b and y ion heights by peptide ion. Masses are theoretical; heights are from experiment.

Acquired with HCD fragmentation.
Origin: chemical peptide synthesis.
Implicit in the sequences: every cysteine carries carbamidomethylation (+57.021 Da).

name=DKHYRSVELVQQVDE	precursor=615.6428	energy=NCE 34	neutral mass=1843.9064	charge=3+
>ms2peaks
148.060:768 [y1]
244.129:81 [b2]
263.087:1000 [y2]
362.156:49 [y3]
381.188:26 [b3]
443.730:52 [b7 2+]
490.214:11 [y4]
508.251:300 [b8 2+]
544.251:15 [b4]
564.793:803 [b9 2+]
614.328:651 [b10 2+]
678.357:430 [b11 2+]
700.353:20 [b5]
742.386:245 [b12 2+]
787.385:8 [b6]
791.920:31 [b13 2+]
849.434:21 [b14 2+]
886.453:37 [b7]
1015.496:81 [b8]
1128.580:90 [b9]
1227.648:70 [b10]
$$$$

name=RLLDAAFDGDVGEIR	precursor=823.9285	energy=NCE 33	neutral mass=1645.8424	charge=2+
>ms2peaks
175.119:526 [y1]
288.203:304 [y2]
383.277:82 [b3]
498.303:946 [b4]
573.336:1000 [y5]
640.378:89 [b6]
745.384:762 [y7]
902.473:641 [b8]
1007.479:84 [y9]
1074.521:632 [b10]
1078.516:123 [y10]
1149.553:630 [y11]
1359.654:308 [b13]
1377.664:65 [y13]
1472.738:95 [b14]
1490.749:137 [y14]
$$$$

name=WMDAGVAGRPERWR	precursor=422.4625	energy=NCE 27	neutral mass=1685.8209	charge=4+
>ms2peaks
175.119:40 [y1]
259.153:39 [y3 2+]
361.198:14 [y2]
372.201:20 [y5 2+]
376.212:36 [y9 3+]
395.220:209 [y10 3+]
418.899:604 [y11 3+]
457.241:1000 [y12 3+]
478.762:88 [y7 2+]
500.921:988 [y13 3+]
504.910:24 [b13 3+]
514.281:378 [y8 2+]
517.299:8 [y3]
563.815:93 [y9 2+]
592.326:557 [y10 2+]
627.844:385 [y11 2+]
685.358:435 [y12 2+]
743.395:11 [y5]
$$$$

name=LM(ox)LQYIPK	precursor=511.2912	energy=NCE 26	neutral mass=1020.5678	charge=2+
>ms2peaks
147.113:312 [y1]
244.166:1000 [y2]
261.127:383 [b2]
357.250:109 [y3]
374.211:113 [b3]
381.231:40 [y6 2+]
454.749:190 [y7 2+]
502.269:290 [b4]
520.313:74 [y4]
648.372:190 [y5]
665.333:292 [b5]
761.456:788 [y6]
778.417:193 [b6]
908.491:169 [y7]
$$$$

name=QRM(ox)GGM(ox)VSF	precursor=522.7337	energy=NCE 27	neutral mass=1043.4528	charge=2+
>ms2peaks
166.086:450 [y1]
253.118:1000 [y2]
273.626:25 [b5 2+]
285.167:48 [b2]
347.144:474 [b6 2+]
352.187:66 [y3]
396.678:389 [b7 2+]
440.194:628 [b8 2+]
489.224:28 [b4]
546.245:53 [b5]
693.281:435 [b6]
760.300:27 [y7]
792.349:710 [b7]
879.381:211 [b8]
916.402:20 [y8]
$$$$

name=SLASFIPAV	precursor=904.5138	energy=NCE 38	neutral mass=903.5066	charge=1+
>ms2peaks
118.086:17 [y1]
189.123:119 [y2]
201.123:1000 [b2]
272.160:500 [b3]
286.176:670 [y3]
359.193:236 [b4]
399.260:62 [y4]
506.261:88 [b5]
619.345:10 [b6]
$$$$

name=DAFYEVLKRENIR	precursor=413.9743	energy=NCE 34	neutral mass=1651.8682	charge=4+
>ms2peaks
175.119:230 [y1]
187.071:105 [b2]
288.203:46 [y2]
310.194:17 [y7 3+]
344.198:44 [y5 2+]
402.246:29 [y3]
408.246:119 [y6 2+]
440.586:140 [y10 3+]
464.788:251 [y7 2+]
489.609:38 [y11 3+]
514.322:525 [y8 2+]
531.289:22 [y4]
578.844:1000 [y9 2+]
660.375:649 [y10 2+]
$$$$

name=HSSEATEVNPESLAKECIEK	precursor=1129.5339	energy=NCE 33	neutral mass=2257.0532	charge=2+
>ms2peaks
225.098:785 [b2]
441.173:170 [b4]
512.210:245 [b5]
549.270:196 [y4]
678.313:205 [y5]
742.300:617 [b7]
806.408:219 [y6]
841.369:881 [b8]
877.445:493 [y7]
935.418:129 [b17 2+]
955.412:962 [b9]
1303.656:1000 [y11]
1417.699:430 [y12]
$$$$

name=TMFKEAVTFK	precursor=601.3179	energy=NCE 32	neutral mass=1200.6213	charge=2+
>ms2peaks
147.113:436 [y1]
233.095:717 [b2]
294.181:376 [y2]
380.164:90 [b3]
395.229:364 [y3]
411.740:157 [y7 2+]
454.731:14 [b8 2+]
485.274:692 [y8 2+]
494.297:117 [y4]
508.259:24 [b4]
550.794:244 [y9 2+]
565.334:300 [y5]
637.301:93 [b5]
694.377:802 [y6]
708.339:116 [b6]
807.407:116 [b7]
822.472:620 [y7]
908.455:107 [b8]
969.540:1000 [y8]
1055.523:31 [b9]
1100.581:33 [y9]
$$$$

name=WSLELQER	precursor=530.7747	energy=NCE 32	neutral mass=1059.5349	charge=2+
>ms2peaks
175.119:172 [y1]
273.156:10 [y4 2+]
274.119:208 [b2]
304.162:141 [y2]
387.203:15 [b3]
394.219:18 [y6 2+]
432.220:314 [y3]
516.245:16 [b4]
545.304:622 [y4]
629.329:4 [b5]
674.347:726 [y5]
787.431:936 [y6]
874.463:1000 [y7]
$$$$